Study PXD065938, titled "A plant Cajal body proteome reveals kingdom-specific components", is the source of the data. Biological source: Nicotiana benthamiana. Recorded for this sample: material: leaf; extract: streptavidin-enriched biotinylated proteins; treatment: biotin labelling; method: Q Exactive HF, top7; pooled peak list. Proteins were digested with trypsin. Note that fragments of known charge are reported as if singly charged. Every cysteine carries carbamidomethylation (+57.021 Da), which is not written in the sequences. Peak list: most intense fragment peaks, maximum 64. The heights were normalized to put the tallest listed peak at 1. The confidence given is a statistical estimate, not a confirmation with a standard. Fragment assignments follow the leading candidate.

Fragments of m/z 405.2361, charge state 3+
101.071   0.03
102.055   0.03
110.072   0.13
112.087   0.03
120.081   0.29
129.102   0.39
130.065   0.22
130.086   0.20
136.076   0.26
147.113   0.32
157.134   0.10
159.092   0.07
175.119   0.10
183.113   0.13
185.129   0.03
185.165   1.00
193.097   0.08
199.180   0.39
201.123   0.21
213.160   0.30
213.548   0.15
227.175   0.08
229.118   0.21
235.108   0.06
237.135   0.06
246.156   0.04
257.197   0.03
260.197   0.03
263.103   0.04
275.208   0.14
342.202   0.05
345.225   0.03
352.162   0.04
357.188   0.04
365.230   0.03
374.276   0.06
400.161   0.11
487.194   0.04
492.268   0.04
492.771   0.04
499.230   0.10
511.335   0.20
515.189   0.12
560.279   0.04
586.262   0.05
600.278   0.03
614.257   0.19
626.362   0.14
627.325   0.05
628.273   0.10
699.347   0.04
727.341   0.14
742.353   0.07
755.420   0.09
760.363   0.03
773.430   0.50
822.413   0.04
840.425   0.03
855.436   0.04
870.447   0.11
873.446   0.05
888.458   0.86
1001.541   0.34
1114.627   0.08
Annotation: 147.113 is y1+ +K, 275.208 is y2+ +K, 374.276 is y3+ +V, 511.335 is y4+ +H, 626.362 is y5+ +D, 773.430 is y6+ +F, 888.458 is y7+ +D, 1001.541 is y8+ +L, 1114.627 is y9+ +L, 213.160 is b2+ +VL, 840.425 is b7+, 129.102 is y1-H2O+, 130.086 is y1-NH3+, 257.197 is y2-H2O+, 755.420 is y6-H2O+, 870.447 is y7-H2O+, 492.268 is y8-H2O++, 822.413 is b7-H2O+, 185.165 is a2+, 199.180 is internal-LL-CO, 201.123 is internal-LD-CO, 227.175 is internal-LL, 229.118 is internal-LD, 235.108 is internal-DF-CO, 237.135 is internal-HV, 263.103 is internal-DF, 342.202 is internal-LLD, 352.162 is internal-DHV, 365.230 is internal-HVK, 400.161 is internal-FDH, 499.230 is internal-FDHV, 515.189 is internal-DFDH, 110.072 is imm. H, 120.081 is imm. F, 492.771 is y8-H2O++ 13C
Ranking: {"VLLDFDHVKK": "firm, 99%"}
Modified residues: none | Formula: C57H92N14O15 | Error: -0.2 ppm | Share of listed intensity explained: 75% | Bonds covered: 9 of 9 | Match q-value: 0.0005 | Measured neutral mass: 1212.686 Da | Residues the ladder does not order: none